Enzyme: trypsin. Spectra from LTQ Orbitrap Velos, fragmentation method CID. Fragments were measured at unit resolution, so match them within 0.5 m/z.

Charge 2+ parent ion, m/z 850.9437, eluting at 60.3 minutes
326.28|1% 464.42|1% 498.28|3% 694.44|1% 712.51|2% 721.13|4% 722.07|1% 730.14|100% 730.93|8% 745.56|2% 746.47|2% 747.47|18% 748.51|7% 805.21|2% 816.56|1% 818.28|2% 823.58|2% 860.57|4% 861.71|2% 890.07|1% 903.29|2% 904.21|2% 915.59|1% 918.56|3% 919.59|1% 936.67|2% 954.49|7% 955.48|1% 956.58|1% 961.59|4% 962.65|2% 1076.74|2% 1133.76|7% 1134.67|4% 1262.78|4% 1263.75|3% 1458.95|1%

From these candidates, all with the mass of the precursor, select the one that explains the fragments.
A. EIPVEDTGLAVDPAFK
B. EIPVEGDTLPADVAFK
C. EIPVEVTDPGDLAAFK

B

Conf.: 99%
Annotation: y14++ (730.14); y7 (747.47); y7 isotope (748.51); b9 (954.49); y11 (1133.76); y14-H2O++ (721.13); y12 (1262.78); y11 isotope (1134.67); y9 (961.59); y8 (860.57); y12 isotope (1263.75); y9 isotope (962.65); y8 isotope (861.71); b9 isotope (955.48)